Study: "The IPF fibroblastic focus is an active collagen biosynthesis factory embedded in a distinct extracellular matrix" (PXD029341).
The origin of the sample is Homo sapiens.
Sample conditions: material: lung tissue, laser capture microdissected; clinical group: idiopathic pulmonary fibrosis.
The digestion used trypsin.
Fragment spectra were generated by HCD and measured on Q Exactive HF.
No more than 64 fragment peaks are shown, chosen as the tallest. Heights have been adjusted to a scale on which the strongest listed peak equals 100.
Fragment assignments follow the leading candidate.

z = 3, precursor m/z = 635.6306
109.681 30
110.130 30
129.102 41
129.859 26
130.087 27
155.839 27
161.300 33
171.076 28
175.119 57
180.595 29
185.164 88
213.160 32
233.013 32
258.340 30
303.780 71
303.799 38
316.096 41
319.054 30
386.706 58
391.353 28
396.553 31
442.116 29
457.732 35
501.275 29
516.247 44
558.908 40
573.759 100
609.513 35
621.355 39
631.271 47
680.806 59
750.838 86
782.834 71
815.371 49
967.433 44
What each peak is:
175.119 → y1+
185.164 → a2+
213.160 → b2+
386.706 → y7++
501.275 → y5+
516.247 → y10++
573.759 → y11++
631.271 → y12++
680.806 → y13++
750.838 → y15-CH4SO++
782.834 → y15++
Top candidate: VLQGM[Oxidation]VDDGSDDRPAGTR
ID confidence: 99%
Elemental formula: C75H125N25O31S | Monoisotopic mass: 1903.8694 Da | Precursor mass error: +0.3 ppm | Intensity explained: 44% | Cleavages seen: 9 of 17